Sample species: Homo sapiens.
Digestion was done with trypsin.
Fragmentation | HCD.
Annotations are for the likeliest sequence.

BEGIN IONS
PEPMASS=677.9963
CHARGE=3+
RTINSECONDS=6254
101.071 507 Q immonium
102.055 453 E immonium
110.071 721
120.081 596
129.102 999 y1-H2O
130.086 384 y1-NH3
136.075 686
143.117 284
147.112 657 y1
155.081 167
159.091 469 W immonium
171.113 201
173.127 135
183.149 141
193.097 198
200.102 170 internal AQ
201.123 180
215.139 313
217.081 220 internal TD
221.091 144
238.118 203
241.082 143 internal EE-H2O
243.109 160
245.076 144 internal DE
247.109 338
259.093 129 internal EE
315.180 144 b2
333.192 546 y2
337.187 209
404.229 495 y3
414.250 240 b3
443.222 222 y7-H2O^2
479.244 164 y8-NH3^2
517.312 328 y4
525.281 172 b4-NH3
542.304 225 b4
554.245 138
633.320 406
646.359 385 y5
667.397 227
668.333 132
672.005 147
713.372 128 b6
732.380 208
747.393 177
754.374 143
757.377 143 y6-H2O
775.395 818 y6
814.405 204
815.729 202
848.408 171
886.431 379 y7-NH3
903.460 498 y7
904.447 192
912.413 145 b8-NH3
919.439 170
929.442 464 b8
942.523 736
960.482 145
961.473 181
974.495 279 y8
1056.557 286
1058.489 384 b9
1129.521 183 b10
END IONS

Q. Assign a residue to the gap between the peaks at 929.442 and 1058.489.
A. The gap comes to 129.047. The residue that fits is glutamate (E), residue mass 129.043.

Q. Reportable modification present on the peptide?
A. No, nothing to report.

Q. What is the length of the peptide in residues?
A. A total of 17 residues.

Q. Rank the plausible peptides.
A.
#1 KWVQGNTDEAQEELAWK, probability 99%

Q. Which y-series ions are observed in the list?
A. y1, y2, y3, y4, y5, y6, y7 and y8.

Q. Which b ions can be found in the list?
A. b2, b3, b4, b6, b8, b9 and b10.

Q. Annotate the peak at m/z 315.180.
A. mz=315.180; ion=b2; description=the first 2 residues (KW), charge 1+